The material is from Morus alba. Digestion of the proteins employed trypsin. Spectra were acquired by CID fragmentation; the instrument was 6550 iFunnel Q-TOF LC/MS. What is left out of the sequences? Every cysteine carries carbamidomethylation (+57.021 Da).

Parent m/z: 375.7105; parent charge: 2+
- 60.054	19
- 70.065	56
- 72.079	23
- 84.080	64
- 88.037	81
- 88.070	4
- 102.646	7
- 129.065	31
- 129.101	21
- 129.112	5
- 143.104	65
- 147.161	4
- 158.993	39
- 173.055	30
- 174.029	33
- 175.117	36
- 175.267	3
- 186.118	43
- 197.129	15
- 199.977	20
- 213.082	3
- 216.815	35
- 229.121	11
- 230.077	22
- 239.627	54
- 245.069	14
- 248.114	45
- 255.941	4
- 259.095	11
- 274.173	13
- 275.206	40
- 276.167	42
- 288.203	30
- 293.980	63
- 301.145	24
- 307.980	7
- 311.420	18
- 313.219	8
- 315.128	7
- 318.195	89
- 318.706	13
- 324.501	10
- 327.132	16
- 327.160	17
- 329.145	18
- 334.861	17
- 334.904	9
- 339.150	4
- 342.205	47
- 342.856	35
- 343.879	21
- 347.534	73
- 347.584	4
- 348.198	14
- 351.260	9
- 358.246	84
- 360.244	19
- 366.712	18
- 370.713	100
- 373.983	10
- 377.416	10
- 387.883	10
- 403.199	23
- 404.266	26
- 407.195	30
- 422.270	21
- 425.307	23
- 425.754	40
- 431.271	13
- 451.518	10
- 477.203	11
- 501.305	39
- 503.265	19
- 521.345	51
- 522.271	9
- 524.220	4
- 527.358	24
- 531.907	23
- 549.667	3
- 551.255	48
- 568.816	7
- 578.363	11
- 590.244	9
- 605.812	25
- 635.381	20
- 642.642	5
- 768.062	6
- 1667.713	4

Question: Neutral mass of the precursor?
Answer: 749.406 Da, i.e. (m/z − 1.00728) × 2.

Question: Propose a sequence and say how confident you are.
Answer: {"DGGVFKK": "98%"}

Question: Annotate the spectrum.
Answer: [(275.206, "y2"), (422.270, "y3"), (521.345, "y4"), (578.363, "y5"), (635.381, "y6"), (318.195, "y6(2+)"), (173.055, "b2"), (230.077, "b3"), (329.145, "b4"), (129.101, "y1-H2O"), (404.266, "y3-H2O"), (72.079, "immonium V"), (84.080, "immonium K-NH3")]